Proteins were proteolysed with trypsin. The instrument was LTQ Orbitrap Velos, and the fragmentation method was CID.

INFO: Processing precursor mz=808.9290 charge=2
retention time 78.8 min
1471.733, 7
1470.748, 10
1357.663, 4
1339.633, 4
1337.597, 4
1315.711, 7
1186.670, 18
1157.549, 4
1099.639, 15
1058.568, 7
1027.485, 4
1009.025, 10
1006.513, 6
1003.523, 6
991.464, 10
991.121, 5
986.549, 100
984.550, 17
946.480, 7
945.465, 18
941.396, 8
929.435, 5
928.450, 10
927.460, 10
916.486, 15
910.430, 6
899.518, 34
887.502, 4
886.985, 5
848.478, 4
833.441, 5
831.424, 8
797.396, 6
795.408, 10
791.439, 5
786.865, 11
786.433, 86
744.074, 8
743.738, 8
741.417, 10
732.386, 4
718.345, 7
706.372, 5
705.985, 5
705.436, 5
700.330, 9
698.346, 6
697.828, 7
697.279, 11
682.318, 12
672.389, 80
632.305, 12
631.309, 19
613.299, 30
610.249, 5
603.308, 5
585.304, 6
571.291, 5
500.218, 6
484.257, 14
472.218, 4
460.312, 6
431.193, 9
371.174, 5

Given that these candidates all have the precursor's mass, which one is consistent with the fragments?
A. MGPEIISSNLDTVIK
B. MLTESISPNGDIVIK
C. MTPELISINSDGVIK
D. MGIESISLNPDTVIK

(D)

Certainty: 0.99
Ions assigned:
y9 986.549
y7 786.433
y6 672.389
y8 899.518
b6-H2O 613.299
b6 631.309
b9 945.465
y11 1186.670
y10 1099.639
b14 1470.748
b9-NH3 928.450
b9-H2O 927.460
b7-H2O 700.330
b4 431.193
b8 831.424
b7 718.345
y12 1315.711
b5-H2O 500.218
y4 460.312
b11 1157.549
b13 1357.663